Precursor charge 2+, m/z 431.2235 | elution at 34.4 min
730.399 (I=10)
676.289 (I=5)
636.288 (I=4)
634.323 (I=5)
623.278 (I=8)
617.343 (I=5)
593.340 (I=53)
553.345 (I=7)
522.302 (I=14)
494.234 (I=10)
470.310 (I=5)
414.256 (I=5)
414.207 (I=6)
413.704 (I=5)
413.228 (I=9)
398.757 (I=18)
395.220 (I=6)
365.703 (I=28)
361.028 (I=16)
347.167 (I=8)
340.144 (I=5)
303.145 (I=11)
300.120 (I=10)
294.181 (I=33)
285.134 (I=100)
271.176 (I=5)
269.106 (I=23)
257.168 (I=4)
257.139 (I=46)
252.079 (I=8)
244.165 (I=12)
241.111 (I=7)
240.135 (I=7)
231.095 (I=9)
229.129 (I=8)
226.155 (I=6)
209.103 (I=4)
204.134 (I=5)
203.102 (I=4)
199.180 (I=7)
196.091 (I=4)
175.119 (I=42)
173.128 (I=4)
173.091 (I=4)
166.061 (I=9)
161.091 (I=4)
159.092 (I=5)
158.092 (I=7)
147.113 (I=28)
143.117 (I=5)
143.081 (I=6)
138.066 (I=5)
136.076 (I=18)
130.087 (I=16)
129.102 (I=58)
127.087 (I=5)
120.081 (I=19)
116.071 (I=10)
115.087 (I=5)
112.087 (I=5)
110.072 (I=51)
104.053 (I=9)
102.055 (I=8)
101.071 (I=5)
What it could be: {"MHAAYIR": "strong"}
Formula: C38H60N12O9S
Calculated monoisotopic mass: 860.4327 Da
Precursor error: -0.3 ppm
Cleavages seen: 4 of 6
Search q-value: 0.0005
Measured neutral mass: 860.432 Da
Residues whose order the peaks leave open: A4-I6
Explained peaks: y5 593.340; Imm-H 110.072; y1 175.119; y6++ 365.703; b2 269.106; Imm-Y 136.076; y4 522.302; y6 730.399; Imm-M 104.053; y1-NH3 158.092; a2 241.111; b3 340.144; Imm-R-NH3 112.087; y2-NH3 271.176

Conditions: Organism of origin: Mus musculus. Recorded for this sample: genotype: wild type; material: intestine; extract: integral membrane fraction (carbonate-extracted); time: adult. Cleavage enzyme: trypsin.